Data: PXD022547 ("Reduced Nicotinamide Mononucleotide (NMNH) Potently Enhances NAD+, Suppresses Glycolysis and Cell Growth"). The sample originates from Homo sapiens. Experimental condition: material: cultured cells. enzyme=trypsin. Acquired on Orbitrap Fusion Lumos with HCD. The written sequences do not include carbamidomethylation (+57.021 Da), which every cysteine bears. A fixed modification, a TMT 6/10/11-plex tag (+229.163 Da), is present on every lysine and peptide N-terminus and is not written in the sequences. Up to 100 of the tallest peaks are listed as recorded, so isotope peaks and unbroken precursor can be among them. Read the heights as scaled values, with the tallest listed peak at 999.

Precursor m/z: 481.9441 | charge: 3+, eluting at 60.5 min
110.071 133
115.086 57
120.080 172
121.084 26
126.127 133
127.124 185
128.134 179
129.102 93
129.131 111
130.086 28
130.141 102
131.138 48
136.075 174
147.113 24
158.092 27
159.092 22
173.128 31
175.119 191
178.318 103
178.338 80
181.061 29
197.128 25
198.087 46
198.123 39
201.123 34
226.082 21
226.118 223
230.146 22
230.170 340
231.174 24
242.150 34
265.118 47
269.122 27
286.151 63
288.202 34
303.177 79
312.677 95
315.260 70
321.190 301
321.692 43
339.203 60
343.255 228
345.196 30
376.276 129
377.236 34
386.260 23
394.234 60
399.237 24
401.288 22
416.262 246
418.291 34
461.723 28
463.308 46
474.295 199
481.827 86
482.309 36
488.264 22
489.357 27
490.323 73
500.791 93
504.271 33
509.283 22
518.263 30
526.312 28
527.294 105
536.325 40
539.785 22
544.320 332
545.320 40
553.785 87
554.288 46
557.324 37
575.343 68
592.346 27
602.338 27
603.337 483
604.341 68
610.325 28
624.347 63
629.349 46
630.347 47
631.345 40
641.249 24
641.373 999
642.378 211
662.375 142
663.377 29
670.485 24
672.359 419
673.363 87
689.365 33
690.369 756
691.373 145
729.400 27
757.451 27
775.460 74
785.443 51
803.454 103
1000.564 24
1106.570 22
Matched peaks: 175.119 = y1 | 303.177 = y2 | 416.262 = y3 | 544.320 = y4 | 641.373 = y5 | 321.190 = y5^2+ | 343.255 = b1 | 474.295 = b2 | 603.337 = b3 | 690.369 = b4 | 803.454 = b5 | 158.092 = y1-NH3 | 286.151 = y2-NH3 | 399.237 = y3-NH3 | 526.312 = y4-H2O | 527.294 = y4-NH3 | 624.347 = y5-NH3 | 312.677 = y5-NH3^2+ | 672.359 = b4-H2O | 785.443 = b5-H2O | 315.260 = a1 | 575.343 = a3 | 662.375 = a4 | 775.460 = a5 | 173.128 = int(SL-CO) | 198.123 = int(PQ-CO) | 201.123 = int(SL) | 226.118 = int(PQ) | 242.150 = int(QI) | 339.203 = int(LPQ) | 230.170 = tag ion | 126.127 = reporter | 127.124 = reporter | 128.134 = reporter | 129.131 = reporter | 130.141 = reporter | 131.138 = reporter | 231.174 = tag ion isotope | 321.692 = y5^2+ isotope | 545.320 = y4 isotope | 604.341 = b3 isotope | 642.378 = y5 isotope | 663.377 = a4 isotope | 673.363 = b4-H2O isotope | 691.373 = b4 isotope
Sequences that fit:
  IMESLPQIQR: secure, 99%
PTMs: only the fixed ones
Elemental formula: C60[13C]4H111N16[15N]O18S
Precursor mass error: -0.9 ppm
Protein match: Nesprin-2 (SYNE2, Q8WXH0)
Precursor neutral mass: 1442.810 Da